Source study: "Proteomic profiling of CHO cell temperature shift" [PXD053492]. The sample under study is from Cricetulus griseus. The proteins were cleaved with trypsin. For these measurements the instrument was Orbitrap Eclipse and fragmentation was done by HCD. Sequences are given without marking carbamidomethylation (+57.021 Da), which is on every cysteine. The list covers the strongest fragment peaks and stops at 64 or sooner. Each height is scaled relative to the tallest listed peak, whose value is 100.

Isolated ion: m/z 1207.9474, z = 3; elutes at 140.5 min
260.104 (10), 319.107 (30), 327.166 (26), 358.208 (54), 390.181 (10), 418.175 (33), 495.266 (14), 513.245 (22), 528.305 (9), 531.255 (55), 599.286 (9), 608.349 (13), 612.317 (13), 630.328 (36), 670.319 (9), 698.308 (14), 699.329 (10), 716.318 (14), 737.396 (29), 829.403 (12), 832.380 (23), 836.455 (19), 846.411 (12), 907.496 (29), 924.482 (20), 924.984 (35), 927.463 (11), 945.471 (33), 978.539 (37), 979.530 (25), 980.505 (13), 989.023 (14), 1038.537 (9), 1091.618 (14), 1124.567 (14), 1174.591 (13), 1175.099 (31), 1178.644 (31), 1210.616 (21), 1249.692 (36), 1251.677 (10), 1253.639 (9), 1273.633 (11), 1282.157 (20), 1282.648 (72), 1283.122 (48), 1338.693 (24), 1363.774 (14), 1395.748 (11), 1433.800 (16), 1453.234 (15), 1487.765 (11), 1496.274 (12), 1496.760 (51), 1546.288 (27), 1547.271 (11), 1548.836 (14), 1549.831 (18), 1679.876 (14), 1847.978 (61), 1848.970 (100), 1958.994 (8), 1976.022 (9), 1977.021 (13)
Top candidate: SACVLVSDILGSATGDVQ(deam)PAMDAIASLAAVELHPGGK, 90%
Chemical formula: C155H257N41O54S2 | Calculated mass: 3620.8066 Da | Mass error: +3.8 ppm | Share of listed intensity explained: 79% | Bonds covered: 27 of 36 | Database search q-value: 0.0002 | Observed mass: 3620.820 Da | Residues the ladder does not order: S1-C3, G11-S12, G15-D16, P19-A20, A23-I24, P34-K37
Matched peaks: 1848.970: y19 13C, 1282.648: y27^2, 1847.978: y19, 531.255: b5, 358.208: y4, 1496.760: y31^2, 978.539: y10, 1249.692: y13, 630.328: b6, 924.984: y19^2 13C, 418.175: b4, 945.471: b9, 1175.099: y24^2, 1178.644: y12, 319.107: b3, 907.496: y9, 737.396: y7, 1546.288: y32^2, 832.380: b8, 513.245: b5-18, 1210.616: y25^2, 924.482: y19^2, 836.455: y8, 1549.831: y16 13C, 1433.800: y15, 1453.234: y30^2, 1124.567: y23^2, 1548.836: y16, 989.023: y20^2, 1679.876: y17, 495.266: y5, 1091.618: y11, 608.349: y6, 980.505: y20-17^2, 1977.021: y20, 612.317: b6-18, 1273.633: b13, 1395.748: y29^2, 1487.765: y31-18^2, 927.463: b9-18, 260.104: internal CV, 390.181: a4, 1038.537: y21^2, 599.286: internal PAMDAI, 1958.994: y20-18